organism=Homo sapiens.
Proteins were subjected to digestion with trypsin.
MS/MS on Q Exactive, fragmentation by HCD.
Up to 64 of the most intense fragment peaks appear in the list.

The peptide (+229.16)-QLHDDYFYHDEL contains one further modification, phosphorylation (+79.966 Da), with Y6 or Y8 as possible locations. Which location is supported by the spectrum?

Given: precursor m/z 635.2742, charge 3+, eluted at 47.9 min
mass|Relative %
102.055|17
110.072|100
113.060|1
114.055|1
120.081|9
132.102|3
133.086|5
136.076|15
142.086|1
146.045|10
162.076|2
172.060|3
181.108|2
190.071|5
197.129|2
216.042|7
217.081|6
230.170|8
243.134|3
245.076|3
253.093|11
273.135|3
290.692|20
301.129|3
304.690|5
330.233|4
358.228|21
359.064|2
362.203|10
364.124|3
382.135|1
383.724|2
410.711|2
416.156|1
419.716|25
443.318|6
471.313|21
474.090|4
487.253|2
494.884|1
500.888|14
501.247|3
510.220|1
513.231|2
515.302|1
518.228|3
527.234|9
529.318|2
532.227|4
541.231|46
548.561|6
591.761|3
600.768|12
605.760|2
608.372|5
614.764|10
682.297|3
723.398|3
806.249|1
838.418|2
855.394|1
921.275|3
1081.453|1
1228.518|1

The site is Y6, and the peptide is written (+229.16)-QLHDDY(+79.97)FYHDEL. The signal assigned to b6^2 at 541.231, b7^2 at 614.764 and b7 at 1228.518 is compatible with Y6 and not with Y8.

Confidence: 99%
Fragment assignments:
102.055: imm(E)
110.072: imm(H)
120.081: imm(F)
132.102: y1
136.076: imm(Y)
216.042: imm(Y(ph))
217.081: int DE-28
230.170: cleaved tag
243.134: y2-18
245.076: int DE
253.093: int HD
273.135: int YH-28
301.129: int YH
304.690: b3^2
330.233: a1
358.228: b1
359.064: int DY(+79.97)
362.203: b4^2
364.124: int HDE-18
382.135: int HDE
410.711: b5-18^2
416.156: int YHD
419.716: b5^2
443.318: a2
471.313: b2
474.090: int DDY(+79.97)
513.231: y4
532.227: b6-18^2
541.231: b6^2
605.760: b7-18^2
608.372: b3
614.764: b7^2
723.398: b4
838.418: b5
1081.453: b6
1228.518: b7